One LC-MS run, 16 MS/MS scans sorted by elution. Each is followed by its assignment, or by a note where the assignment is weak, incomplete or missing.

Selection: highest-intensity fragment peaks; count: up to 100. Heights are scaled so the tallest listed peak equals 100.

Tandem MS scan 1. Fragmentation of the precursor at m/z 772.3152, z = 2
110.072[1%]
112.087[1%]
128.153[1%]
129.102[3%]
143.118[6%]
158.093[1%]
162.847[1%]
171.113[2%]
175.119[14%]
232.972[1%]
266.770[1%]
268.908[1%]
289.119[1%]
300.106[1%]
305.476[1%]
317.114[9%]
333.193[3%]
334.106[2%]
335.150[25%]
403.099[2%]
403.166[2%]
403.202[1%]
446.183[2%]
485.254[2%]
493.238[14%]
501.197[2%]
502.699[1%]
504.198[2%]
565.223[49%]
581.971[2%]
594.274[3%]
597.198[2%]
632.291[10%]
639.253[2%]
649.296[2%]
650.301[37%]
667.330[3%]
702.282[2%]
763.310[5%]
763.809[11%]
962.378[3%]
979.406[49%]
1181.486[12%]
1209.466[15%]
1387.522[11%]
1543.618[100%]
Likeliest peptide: GIEQDHGGTYEC[Carbamidomethyl]R, carrying a sodium ion in place of a proton (+21.982 Da) at an undetermined site, probability 40%
What each peak is:
  110.072 imm H
  112.087 imm R-NH3
  143.118 a(2)
  158.093 y(1)-NH3
  171.113 b(2)
  175.119 y(1)
  335.150 y(2)
  446.183 y(3)-H2O
  565.223 b(5)
  702.282 b(6)
  763.310 precursor-H2O^2
  962.378 y(8)-NH3
  979.406 y(8)
  1543.618 precursor

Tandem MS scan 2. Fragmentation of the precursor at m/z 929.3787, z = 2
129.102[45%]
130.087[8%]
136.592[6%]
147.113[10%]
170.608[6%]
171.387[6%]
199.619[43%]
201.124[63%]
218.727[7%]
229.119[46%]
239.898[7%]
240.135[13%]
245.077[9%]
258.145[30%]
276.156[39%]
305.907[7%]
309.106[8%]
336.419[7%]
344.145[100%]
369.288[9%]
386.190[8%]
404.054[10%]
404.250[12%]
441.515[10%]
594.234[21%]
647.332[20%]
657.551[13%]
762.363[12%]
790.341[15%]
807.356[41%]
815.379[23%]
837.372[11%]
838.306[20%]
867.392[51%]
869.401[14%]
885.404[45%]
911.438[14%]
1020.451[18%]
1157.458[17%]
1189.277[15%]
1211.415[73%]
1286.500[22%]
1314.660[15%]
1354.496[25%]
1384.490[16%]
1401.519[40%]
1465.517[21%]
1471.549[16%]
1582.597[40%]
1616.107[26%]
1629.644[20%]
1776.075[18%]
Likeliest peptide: VEDLDEDEEDENKEK + a sodium ion in place of a proton (+21.982 Da) (site open), probability 90%
What each peak is:
  129.102 y(1)-H2O
  130.087 y(1)-NH3
  147.113 y(1)
  201.124 a(2)
  229.119 b(2)
  245.077 internal ED
  258.145 y(2)-H2O
  276.156 y(2)
  344.145 b(3)
  404.250 y(3)
  647.332 y(5)
  762.363 y(6)
  838.306 b(7)
  1020.451 y(8)
  1157.458 y(9)
  1211.415 b(10)
  1286.500 y(10)
  1384.490 y(11)-NH3
  1401.519 y(11)
  1582.597 b(13)
  1629.644 y(13)

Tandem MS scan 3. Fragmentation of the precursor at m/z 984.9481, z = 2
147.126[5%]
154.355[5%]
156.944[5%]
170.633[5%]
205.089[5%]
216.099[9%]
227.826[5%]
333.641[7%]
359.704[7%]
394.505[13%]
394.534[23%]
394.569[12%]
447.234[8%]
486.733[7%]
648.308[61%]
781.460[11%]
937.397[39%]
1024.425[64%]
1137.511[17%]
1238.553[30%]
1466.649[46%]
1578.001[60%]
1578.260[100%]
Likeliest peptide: SQSTVNNTLSSSN[Deamidated]GGSGSQR, probability 90%
What each peak is:
  216.099 b(2)
  447.234 y(4)
  648.308 y(7)
  937.397 y(10)
  1024.425 y(11)
  1137.511 y(12)
  1238.553 y(13)
  1466.649 y(15)

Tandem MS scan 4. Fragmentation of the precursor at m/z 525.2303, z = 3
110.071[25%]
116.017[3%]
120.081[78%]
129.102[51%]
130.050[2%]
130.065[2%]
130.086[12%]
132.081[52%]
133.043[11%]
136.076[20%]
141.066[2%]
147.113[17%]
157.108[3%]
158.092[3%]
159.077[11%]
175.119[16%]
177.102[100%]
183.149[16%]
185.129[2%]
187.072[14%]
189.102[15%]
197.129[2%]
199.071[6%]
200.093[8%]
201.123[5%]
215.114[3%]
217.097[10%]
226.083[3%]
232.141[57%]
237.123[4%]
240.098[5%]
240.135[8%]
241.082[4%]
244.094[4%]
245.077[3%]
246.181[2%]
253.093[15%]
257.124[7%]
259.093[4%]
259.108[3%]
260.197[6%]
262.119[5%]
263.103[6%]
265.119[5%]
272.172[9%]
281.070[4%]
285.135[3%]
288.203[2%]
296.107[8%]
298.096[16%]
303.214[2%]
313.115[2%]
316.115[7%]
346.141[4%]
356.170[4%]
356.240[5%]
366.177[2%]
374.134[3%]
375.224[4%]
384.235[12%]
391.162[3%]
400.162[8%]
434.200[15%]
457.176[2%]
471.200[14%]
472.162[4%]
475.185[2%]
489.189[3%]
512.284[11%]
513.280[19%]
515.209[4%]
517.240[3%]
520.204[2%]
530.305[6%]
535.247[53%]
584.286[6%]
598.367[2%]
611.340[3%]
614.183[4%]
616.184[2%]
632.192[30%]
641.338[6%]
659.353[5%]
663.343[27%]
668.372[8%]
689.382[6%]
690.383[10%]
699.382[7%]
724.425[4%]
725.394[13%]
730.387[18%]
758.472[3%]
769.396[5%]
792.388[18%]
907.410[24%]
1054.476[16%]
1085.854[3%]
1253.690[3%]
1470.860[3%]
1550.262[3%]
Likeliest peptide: [Carbamidomethyl]-FGEEFDEKTSDGR, probability 70%
What each peak is:
  120.081 imm F
  157.108 y(1)-H2O
  158.092 y(1)-NH3
  175.119 y(1)
  177.102 a(1)
  215.114 y(2)-NH3
  232.141 y(2)
  262.119 b(2)
  316.115 internal GEE
  391.162 b(3)
  434.200 y(4)
  517.240 y(5)-H2O
  520.204 b(4)
  535.247 y(5)
  663.343 y(6)
  792.388 y(7)
  907.410 y(8)
  1054.476 y(9)

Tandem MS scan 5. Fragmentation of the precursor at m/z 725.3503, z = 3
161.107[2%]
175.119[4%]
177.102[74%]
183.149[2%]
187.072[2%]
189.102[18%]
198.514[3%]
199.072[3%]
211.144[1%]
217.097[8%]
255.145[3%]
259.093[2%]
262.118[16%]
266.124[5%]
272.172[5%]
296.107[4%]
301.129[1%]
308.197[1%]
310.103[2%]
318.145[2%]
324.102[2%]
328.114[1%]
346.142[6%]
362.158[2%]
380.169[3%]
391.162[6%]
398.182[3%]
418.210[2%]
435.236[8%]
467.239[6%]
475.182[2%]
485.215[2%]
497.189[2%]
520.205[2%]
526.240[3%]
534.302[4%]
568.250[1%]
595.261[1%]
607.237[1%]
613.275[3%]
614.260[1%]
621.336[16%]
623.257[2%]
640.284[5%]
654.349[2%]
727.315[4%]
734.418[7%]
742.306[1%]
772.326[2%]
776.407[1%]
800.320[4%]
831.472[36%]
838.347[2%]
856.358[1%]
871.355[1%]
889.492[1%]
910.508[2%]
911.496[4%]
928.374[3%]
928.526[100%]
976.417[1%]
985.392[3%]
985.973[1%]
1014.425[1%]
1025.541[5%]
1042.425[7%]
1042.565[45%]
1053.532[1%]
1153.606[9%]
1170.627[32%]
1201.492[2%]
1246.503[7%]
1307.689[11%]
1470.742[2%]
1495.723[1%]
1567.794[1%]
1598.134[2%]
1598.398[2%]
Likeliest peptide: [Carbamidomethyl]-FGEESPYHQNPPLSVYPR, probability 70%
What each peak is:
  175.119 y(1)
  177.102 a(1)
  183.149 internal PL-CO
  187.072 internal GE
  211.144 internal PL
  255.145 y(2)-NH3
  259.093 internal EE
  262.118 b(2)
  266.124 internal HQ
  272.172 y(2)
  301.129 internal YH
  308.197 internal PPL
  380.169 internal HQN
  391.162 b(3)
  398.182 internal PYH
  418.210 y(3)-NH3
  435.236 y(3)
  485.215 internal SPYH
  520.205 b(4)
  526.240 internal PYHQ
  534.302 y(4)
  607.237 b(5)
  621.336 y(5)
  640.284 internal PYHQN
  654.349 y(11)^2
  734.418 y(6)
  831.472 y(7)
  910.508 y(8)-H2O
  911.496 y(8)-NH3
  928.526 y(8)
  1025.541 y(9)-NH3
  1042.565 y(9)
  1153.606 y(10)-NH3
  1170.627 y(10)
  1246.503 b(10)
  1307.689 y(11)
  1470.742 y(12)
  1567.794 y(13)

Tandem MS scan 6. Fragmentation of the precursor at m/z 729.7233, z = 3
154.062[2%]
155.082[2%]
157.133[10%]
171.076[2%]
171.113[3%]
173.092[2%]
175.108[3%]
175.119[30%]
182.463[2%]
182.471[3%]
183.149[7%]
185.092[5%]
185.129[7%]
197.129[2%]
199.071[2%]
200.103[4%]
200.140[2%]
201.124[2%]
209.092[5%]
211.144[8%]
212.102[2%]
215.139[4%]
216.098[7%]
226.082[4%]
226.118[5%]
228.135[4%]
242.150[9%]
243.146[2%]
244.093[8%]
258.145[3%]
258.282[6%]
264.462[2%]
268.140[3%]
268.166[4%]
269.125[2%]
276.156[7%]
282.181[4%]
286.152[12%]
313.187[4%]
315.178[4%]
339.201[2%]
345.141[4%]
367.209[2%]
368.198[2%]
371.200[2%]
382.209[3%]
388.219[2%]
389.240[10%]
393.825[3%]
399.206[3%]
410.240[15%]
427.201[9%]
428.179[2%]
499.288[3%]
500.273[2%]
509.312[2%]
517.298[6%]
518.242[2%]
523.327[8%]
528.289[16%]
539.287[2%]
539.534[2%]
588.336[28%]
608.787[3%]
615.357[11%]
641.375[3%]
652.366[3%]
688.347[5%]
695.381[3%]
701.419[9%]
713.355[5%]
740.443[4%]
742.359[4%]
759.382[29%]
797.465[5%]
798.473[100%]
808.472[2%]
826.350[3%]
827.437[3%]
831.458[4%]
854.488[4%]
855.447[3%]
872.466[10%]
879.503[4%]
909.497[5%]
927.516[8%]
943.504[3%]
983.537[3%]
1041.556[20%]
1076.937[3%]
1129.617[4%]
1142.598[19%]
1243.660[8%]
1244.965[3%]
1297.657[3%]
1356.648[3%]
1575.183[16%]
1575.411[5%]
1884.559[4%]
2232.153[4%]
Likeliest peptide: NKQM[Oxidation]GIALATTNEPLAQLEK picked at isotope +1, probability 99%
What each peak is:
  155.082 internal AT-H2O
  157.133 internal IA-CO
  171.113 internal GI
  173.092 internal AT
  183.149 internal PL-CO
  185.129 internal IA
  200.103 internal AQ
  211.144 internal PL
  216.098 internal TN
  226.082 internal NE-H2O
  226.118 b(2)-NH3
  242.150 internal QL
  243.146 b(2)
  244.093 internal NE
  258.145 y(2)-H2O
  276.156 y(2)
  282.181 internal PLA
  313.187 internal LAQ
  345.141 internal TNE
  371.200 b(3)
  389.240 y(3)
  410.240 internal PLAQ
  499.288 y(4)-H2O
  500.273 y(4)-NH3
  517.298 y(4)
  518.242 b(4)
  523.327 internal PLAQL
  588.336 y(5)
  652.366 internal PLAQLE
  688.347 b(6)
  695.381 b(7)-CH4SO
  701.419 y(6)
  742.359 b(7)-NH3
  759.382 b(7)
  798.473 y(7)
  808.472 b(8)-CH4SO
  855.447 b(8)-NH3
  872.466 b(8)
  879.503 b(9)-CH4SO
  909.497 y(8)-H2O
  927.516 y(8)
  943.504 b(9)
  1041.556 y(9)
  1142.598 y(10)
  1243.660 y(11)
  1297.657 y(12)-NH3

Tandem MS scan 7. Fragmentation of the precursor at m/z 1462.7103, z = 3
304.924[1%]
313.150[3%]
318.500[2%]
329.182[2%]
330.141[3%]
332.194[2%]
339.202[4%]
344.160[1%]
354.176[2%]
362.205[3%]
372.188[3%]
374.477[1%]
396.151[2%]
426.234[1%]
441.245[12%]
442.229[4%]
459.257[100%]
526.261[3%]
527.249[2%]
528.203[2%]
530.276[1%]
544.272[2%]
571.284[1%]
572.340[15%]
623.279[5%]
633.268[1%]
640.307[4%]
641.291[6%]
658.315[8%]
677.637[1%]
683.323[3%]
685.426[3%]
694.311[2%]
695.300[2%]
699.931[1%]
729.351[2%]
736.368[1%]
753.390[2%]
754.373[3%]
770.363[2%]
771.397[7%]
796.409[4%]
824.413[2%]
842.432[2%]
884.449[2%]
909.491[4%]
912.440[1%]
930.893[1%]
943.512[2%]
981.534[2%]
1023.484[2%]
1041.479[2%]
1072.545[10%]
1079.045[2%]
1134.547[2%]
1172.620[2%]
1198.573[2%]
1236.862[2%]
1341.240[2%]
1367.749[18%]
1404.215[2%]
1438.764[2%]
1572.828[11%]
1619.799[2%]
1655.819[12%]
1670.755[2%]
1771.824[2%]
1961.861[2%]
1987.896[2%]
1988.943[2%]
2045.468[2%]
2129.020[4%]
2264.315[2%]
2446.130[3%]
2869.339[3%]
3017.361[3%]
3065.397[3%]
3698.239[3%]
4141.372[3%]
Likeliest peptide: ISNQTNLASEPLQSTENITTDEKTN[Deamidated]GC[Carbamidomethyl]APVVEEEIIPTNK, probability 85%
What each peak is:
  313.150 internal PTN
  329.182 internal TNL
  330.141 internal SNQ
  339.202 internal PLQ
  362.205 y(3)
  426.234 internal PLQS
  441.245 y(4)-H2O
  442.229 y(4)-NH3
  459.257 y(4)
  526.261 b(5)-H2O
  527.249 b(5)-NH3
  544.272 b(5)
  572.340 y(5)
  640.307 b(6)-H2O
  641.291 b(6)-NH3
  658.315 b(6)
  683.323 internal PVVEEE
  685.426 y(6)
  753.390 b(7)-H2O
  754.373 b(7)-NH3
  771.397 b(7)
  824.413 b(8)-H2O
  842.432 b(8)
  912.440 b(9)-NH3
  943.512 y(8)
  1041.479 b(10)-NH3
  1072.545 y(9)
  1367.749 y(12)
  1438.764 y(13)
  1655.819 y(15)
  2129.020 y(19)
  2446.130 y(22)

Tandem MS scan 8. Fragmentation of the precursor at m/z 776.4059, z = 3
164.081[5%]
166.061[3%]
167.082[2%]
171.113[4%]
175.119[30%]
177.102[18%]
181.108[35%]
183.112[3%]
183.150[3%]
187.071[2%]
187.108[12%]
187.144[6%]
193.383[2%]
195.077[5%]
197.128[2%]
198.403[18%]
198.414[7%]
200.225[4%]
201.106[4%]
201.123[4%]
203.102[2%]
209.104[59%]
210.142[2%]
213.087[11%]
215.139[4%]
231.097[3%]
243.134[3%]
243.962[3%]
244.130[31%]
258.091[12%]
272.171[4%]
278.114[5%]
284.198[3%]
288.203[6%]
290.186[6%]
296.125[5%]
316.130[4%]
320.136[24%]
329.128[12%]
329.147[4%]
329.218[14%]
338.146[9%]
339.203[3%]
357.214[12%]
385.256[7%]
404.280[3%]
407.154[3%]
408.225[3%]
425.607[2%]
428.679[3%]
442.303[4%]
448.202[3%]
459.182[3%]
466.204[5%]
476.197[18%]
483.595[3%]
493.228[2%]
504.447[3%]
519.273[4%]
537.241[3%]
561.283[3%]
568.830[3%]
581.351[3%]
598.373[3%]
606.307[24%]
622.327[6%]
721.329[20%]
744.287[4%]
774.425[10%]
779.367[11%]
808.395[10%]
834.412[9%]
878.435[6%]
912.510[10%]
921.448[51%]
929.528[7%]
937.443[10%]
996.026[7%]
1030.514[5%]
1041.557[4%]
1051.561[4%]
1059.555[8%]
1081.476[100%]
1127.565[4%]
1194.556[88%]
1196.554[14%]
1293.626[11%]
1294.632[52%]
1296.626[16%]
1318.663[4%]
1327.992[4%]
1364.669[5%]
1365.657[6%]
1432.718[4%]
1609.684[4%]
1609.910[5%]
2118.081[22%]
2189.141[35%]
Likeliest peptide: HAEQALEVLNYESLMGRPIR picked at isotope +1, probability 99%
What each peak is:
  175.119 y(1)
  181.108 a(2)
  209.104 b(2)
  288.203 y(2)
  320.136 b(3)-H2O
  329.147 internal AEQ
  338.146 b(3)
  385.256 y(3)
  407.154 internal NYE
  466.204 b(4)
  493.228 internal YESL
  537.241 b(5)
  581.351 y(5)-NH3
  598.373 y(5)
  774.425 y(13)^2
  779.367 b(7)
  878.435 b(8)
  912.510 y(8)-NH3
  929.528 y(8)
  1041.557 y(9)-NH3
  1059.555 y(18)^2
  1318.663 y(11)-NH3
  2189.141 y(19)

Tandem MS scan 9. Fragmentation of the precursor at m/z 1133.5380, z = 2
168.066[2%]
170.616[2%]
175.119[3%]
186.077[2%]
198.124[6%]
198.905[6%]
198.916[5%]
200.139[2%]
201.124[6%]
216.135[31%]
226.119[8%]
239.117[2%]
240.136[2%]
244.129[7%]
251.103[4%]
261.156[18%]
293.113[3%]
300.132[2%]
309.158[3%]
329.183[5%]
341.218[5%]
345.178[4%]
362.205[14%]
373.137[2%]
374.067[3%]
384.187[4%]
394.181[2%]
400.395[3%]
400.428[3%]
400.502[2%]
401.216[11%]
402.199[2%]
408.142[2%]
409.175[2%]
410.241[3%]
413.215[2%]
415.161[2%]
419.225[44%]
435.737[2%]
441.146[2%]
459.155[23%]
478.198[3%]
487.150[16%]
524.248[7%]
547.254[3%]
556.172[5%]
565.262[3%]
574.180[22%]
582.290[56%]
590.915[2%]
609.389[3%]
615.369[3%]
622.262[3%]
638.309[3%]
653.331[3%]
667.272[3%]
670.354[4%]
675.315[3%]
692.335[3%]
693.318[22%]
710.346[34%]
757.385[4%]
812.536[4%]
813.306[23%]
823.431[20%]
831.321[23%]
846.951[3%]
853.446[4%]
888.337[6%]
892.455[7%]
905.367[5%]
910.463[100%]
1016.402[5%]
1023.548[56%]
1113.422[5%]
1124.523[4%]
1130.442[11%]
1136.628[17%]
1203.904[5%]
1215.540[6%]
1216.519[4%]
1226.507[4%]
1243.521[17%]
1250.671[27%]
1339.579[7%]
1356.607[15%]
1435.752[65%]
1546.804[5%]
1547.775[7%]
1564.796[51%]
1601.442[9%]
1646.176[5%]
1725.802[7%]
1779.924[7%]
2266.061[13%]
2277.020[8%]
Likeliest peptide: C[Pyro-carbamidomethyl]DDISKEGQNIISLQYGTNK, probability 70%
What each peak is:
  198.124 internal SK-H2O
  201.124 internal IS
  216.135 internal SK
  244.129 y(2)-NH3
  261.156 y(2)
  300.132 internal GQN
  329.183 internal SLQ
  341.218 internal NII
  345.178 y(3)-NH3
  362.205 y(3)
  374.067 b(3)
  401.216 y(4)-H2O
  402.199 y(4)-NH3
  413.215 internal GQNI
  419.225 y(4)
  459.155 a(4)
  487.150 b(4)
  556.172 b(5)-H2O
  565.262 y(5)-NH3
  574.180 b(5)
  582.290 y(5)
  622.262 b(11)^2
  692.335 y(6)-H2O
  693.318 y(6)-NH3
  710.346 y(6)
  813.306 b(7)-H2O
  823.431 y(7)
  831.321 b(7)
  846.951 y(15)^2
  888.337 b(8)
  892.455 y(8)-H2O
  910.463 y(8)
  1016.402 b(9)
  1023.548 y(9)
  1113.422 b(10)-NH3
  1124.523 precursor-H2O^2
  1130.442 b(10)
  1136.628 y(10)
  1226.507 b(11)-NH3
  1243.521 b(11)
  1250.671 y(11)
  1339.579 b(12)-NH3
  1356.607 b(12)
  1435.752 y(13)
  1546.804 y(14)-H2O
  1547.775 y(14)-NH3
  1564.796 y(14)
  1779.924 y(16)
  2266.061 precursor

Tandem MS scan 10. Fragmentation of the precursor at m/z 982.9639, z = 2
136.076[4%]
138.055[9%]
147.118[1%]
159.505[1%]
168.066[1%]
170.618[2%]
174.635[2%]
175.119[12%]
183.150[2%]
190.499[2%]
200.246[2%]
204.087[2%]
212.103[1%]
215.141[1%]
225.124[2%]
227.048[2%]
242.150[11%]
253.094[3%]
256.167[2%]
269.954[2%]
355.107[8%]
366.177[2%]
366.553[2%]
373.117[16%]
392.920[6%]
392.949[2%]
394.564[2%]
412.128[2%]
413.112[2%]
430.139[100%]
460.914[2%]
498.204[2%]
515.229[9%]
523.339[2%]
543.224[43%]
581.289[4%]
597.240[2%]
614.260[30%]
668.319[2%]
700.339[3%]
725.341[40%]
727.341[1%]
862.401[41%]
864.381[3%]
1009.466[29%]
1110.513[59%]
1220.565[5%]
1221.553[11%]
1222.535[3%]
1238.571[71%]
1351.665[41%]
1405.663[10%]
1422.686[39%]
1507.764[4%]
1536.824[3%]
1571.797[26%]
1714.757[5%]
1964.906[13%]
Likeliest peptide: C[Carbamidomethyl]TQ[Ammonia-loss]GLAIQTFHGSC[Carbamidomethyl]FVR, probability 60%
What each peak is:
  175.119 y(1)
  242.150 internal IQ
  355.107 b(3)-H2O
  373.117 b(3)
  412.128 b(4)-H2O
  413.112 b(4)-NH3
  430.139 b(4)
  515.229 a(5)
  543.224 b(5)
  581.289 y(4)
  597.240 b(6)-NH3
  614.260 b(6)
  668.319 y(5)
  725.341 y(6)
  727.341 b(7)
  862.401 y(7)
  1009.466 y(8)
  1110.513 y(9)
  1220.565 y(10)-H2O
  1221.553 y(10)-NH3
  1238.571 y(10)
  1351.665 y(11)
  1405.663 y(12)-NH3
  1422.686 y(12)
  1964.906 precursor

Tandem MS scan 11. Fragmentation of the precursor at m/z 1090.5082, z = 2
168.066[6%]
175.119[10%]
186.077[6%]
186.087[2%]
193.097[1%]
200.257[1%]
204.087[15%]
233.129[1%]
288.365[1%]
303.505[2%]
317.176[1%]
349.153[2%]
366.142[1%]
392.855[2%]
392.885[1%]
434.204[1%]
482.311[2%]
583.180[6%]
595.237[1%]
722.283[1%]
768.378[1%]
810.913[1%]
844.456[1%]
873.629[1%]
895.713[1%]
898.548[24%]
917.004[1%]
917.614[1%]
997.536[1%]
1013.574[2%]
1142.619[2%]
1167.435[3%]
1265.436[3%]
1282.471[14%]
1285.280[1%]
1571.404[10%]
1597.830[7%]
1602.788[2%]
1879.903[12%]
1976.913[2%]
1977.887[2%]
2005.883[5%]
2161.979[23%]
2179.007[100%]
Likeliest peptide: NADMEPVMQEDAVQIAAVAR plus a sodium ion in place of a proton (+21.982 Da), site not determined, probability 40%
What each peak is:
  175.119 y(1)
  186.087 b(2)
  583.180 b(5)
  898.548 y(9)
  1013.574 y(10)
  1142.619 y(11)
  1167.435 b(10)
  1265.436 b(11)-NH3
  1282.471 b(11)
  1597.830 y(15)
  1879.903 y(17)
  1976.913 y(18)-H2O
  1977.887 y(18)-NH3
  2005.883 b(19)

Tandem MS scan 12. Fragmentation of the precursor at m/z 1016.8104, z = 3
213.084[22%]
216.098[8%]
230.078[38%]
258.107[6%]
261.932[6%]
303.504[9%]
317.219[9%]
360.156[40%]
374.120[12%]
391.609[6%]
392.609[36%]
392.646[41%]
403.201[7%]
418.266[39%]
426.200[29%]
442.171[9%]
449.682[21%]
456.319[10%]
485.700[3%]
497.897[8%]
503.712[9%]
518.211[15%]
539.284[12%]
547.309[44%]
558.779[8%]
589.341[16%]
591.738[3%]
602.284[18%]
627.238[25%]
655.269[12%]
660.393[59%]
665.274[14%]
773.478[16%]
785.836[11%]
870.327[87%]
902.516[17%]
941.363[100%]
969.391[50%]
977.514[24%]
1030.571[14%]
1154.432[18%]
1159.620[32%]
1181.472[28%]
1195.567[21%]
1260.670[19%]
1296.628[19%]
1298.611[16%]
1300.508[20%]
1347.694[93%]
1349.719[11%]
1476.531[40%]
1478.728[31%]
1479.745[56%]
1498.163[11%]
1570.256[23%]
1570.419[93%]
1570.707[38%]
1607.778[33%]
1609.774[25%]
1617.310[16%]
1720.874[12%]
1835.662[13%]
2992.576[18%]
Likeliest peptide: M[Oxidation]MS[Dehydrated]GIHQDAPDFIEMSTEQEILETGIK, probability 60%; alternatively MM[Oxidation]S[Dehydrated]GIHQDAPDFIEMSTEQEILETGIK, probability 15%; alternatively M[Oxidation]MSGIHQD[Dehydrated]APDFIEMSTEQEILETGIK, probability 10%
The peaks do not settle the modification site.
What each peak is under the best match:
  317.219 y(3)
  360.156 internal PDF
  418.266 y(4)
  449.682 b(8)^2
  518.211 b(5)
  547.309 y(5)
  602.284 internal PDFIE
  655.269 b(6)
  660.393 y(6)
  773.478 y(7)
  785.836 b(14)^2
  902.516 y(8)
  969.391 b(9)
  1030.571 y(9)
  1159.620 y(10)
  1181.472 b(11)
  1260.670 y(11)
  1347.694 y(12)
  1607.778 y(14)
  1720.874 y(15)

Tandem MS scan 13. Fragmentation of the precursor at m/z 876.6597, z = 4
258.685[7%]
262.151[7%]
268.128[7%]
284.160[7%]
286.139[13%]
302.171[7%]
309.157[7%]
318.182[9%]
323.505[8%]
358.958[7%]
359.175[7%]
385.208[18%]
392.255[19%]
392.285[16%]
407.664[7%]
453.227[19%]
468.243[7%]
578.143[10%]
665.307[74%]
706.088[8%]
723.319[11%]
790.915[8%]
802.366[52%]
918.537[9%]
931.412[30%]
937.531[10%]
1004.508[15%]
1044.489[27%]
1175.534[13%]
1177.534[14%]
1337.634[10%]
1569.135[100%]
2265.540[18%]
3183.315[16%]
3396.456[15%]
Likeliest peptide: TVTTTVVSWEEEHEELDQTLMLEHPDFMR picked at isotope +1, probability 90%
What each peak is:
  268.128 y(6)^3
  284.160 b(3)-H2O
  302.171 b(3)
  385.208 b(4)-H2O
  453.227 y(3)
  665.307 y(5)
  802.366 y(6)
  931.412 y(7)
  1044.489 y(8)
  1175.534 y(9)

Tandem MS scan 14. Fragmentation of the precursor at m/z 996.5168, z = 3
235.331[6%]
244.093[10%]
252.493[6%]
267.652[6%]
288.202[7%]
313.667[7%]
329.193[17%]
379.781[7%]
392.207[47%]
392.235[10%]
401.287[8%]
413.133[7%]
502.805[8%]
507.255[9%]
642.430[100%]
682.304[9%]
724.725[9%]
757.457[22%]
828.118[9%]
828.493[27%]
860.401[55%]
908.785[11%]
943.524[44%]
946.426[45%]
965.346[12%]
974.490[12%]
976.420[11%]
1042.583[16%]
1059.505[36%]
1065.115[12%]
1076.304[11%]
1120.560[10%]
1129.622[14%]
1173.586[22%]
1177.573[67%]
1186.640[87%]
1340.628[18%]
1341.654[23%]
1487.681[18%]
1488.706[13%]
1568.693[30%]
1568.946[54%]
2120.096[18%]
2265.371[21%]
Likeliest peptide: DQSHLTTYILTELGTQGSVDAN[Deamidated]GALLIR, probability 90%
What each peak is:
  244.093 b(2)
  288.202 y(2)
  401.287 y(3)
  642.430 y(6)
  757.457 y(7)
  828.493 y(8)
  943.524 y(9)
  946.426 b(8)
  1042.583 y(10)
  1059.505 b(9)
  1129.622 y(11)
  1186.640 y(12)
  1341.654 b(26)-H2O^2

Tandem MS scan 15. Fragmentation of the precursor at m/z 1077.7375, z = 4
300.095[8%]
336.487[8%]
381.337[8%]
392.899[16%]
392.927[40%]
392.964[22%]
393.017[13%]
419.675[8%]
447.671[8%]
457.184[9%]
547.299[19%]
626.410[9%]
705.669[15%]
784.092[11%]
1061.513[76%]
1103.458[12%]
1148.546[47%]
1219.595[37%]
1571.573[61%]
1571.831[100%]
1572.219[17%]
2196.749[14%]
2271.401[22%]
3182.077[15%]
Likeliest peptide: C[Carbamidomethyl]PDGWSTLWPGSSFFMNTGYGAQGGGQQLASPGSC[Carbamidomethyl]LPQFR picked at isotope +1, probability 55%
What each peak is:
  547.299 y(4)
  1061.513 y(9)
  1103.458 b(9)
  1148.546 y(10)
  1219.595 y(11)

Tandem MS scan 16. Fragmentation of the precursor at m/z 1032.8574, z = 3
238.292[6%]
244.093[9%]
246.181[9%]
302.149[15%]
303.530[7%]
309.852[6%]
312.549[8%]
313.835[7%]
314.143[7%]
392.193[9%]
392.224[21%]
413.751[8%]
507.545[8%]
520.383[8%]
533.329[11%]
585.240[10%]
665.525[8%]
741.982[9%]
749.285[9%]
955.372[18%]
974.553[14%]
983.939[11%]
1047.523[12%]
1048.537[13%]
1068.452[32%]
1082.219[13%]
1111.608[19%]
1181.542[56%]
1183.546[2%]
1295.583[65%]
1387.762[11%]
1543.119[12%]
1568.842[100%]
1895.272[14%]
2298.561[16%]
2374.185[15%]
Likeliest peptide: C[Carbamidomethyl]TTN[Ammonia-loss]PNHFLINPFGLLYHEIQASSLVK, probability 20%; alternatively C[Carbamidomethyl]TTNPN[Ammonia-loss]HFLINPFGLLYHEIQASSLVK, probability 20%
The peaks do not settle the modification site.
What each peak is under the best match:
  246.181 y(2)
  302.149 internal PFG
  533.329 y(5)
  955.372 b(8)
  974.553 y(9)
  1068.452 b(9)
  1111.608 y(10)
  1181.542 b(10)
  1295.583 b(11)
  1387.762 y(12)

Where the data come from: The sample is from Schistosoma mansoni. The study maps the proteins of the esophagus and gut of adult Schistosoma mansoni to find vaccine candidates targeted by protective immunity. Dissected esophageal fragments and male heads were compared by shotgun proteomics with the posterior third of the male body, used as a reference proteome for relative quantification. Conditions of this sample: material: esophageal fragment; time: adult, 45 days after mouse infection. The digestion used trypsin.